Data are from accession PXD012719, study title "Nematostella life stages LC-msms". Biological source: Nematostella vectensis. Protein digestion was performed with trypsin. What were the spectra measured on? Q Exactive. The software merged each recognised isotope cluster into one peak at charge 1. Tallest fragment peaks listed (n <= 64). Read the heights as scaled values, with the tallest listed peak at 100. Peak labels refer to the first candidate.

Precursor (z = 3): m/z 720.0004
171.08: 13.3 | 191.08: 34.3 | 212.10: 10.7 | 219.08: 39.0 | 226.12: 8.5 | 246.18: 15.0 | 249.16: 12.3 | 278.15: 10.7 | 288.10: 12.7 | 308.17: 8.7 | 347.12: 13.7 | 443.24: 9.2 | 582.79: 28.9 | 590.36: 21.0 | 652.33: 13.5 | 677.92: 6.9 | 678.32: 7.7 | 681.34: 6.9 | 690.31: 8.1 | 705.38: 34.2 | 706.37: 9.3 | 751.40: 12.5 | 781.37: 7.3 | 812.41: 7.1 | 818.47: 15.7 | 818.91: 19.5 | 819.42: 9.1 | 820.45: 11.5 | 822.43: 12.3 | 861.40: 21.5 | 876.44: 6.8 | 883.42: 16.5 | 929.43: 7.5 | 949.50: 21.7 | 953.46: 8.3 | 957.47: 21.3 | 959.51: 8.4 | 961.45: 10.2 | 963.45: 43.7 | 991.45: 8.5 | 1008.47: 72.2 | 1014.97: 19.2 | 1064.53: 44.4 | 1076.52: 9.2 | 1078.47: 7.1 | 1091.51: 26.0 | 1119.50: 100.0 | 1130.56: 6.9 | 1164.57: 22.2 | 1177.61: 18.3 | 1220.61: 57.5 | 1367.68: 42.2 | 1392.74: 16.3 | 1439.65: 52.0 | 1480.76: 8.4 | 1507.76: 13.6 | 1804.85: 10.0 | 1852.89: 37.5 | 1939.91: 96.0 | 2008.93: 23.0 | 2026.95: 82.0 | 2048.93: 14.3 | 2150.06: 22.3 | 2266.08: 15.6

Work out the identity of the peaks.
ion	m/z
y2+	246.18
y6+	590.36
y7+	705.38
y8+	818.47
y9+	949.50
y10+	1064.53
y11+	1177.61
y13+	1392.74
y14+	1507.76
y15++	818.91
y16++	883.42
y17+	1852.89
y18+	1939.91
y19+	2026.95
b2+	219.08
y18-H2O++	961.45
y19-H2O+	2008.93
b3-H2O+	288.10
a2+	191.08

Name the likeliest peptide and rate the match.
MSSSEEDSKIDMLDSASVVK (99%)

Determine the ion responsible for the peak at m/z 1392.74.
m/z 1392.74 represents y13+, namely the last 13 residues (SKIDMLDSASVVK), charge 1+.

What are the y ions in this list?
y2, y6, y7, y8, y9, y10, y11, y13, y14, y15, y16, y17, y18 and y19.